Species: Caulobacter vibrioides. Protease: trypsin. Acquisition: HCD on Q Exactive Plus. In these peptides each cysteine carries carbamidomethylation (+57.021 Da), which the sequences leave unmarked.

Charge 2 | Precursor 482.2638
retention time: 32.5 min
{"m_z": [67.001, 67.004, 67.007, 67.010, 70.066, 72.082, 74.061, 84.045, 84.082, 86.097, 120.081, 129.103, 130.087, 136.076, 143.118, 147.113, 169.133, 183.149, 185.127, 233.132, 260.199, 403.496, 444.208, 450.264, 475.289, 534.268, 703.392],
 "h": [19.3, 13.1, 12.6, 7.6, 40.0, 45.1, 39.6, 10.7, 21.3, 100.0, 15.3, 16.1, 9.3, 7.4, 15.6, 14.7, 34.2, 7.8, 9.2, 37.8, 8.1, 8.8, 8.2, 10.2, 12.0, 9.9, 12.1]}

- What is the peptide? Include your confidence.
  M[Oxidation]IDLSQIK
Confidence: 0.99
Alternatives: nothing close

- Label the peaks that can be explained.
  147.11 = y1, 260.20 = y2, 475.29 = y4, 703.39 = y6, 129.10 = y1-H2O, 130.09 = y1-NH3, 233.13 = a2, 450.26 = p-CH4SO 2+, 444.21 = internal DLSQ, 84.05 = Q-NH3 immonium, 84.08 = K-NH3 immonium, 86.10 = L/I immonium